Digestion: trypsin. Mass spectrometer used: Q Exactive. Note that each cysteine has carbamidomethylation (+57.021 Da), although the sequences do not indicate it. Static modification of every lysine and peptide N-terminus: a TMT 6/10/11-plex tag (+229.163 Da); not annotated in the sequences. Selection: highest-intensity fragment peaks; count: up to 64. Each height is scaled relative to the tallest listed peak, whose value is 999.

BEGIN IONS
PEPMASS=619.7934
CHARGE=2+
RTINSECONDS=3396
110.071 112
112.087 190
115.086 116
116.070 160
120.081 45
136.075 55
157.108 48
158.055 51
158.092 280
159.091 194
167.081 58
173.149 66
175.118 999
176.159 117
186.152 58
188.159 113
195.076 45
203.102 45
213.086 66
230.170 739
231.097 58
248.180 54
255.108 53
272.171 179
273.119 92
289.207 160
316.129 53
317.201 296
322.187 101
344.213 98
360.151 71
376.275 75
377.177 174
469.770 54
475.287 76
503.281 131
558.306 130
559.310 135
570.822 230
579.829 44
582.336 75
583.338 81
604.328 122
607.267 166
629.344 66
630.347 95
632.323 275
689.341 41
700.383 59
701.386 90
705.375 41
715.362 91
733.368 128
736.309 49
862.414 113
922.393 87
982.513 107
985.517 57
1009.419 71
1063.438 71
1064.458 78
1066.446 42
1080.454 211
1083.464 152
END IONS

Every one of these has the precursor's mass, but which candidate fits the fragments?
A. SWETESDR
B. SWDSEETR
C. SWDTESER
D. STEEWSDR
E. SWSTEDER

Option A.

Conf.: firm
Fragment matches:
R-NH3 immonium: 112.09
y1-H2O+: 157.11
y1-NH3+: 158.09
W immonium: 159.09
y1+: 175.12
int ET-CO: 203.10
int ET-H2O: 213.09
cleaved tag: 230.17
int ET: 231.10
y2-NH3+: 273.12
a1+: 289.21
int WE: 316.13
b1+: 317.20
y3-NH3+: 360.15
y3+: 377.18
a2+: 475.29
b2+: 503.28
a3+: 604.33
y5+: 607.27
b3+: 632.32
a4+: 705.38
b4-H2O+: 715.36
b4+: 733.37
y6+: 736.31
b5+: 862.41
y7+: 922.39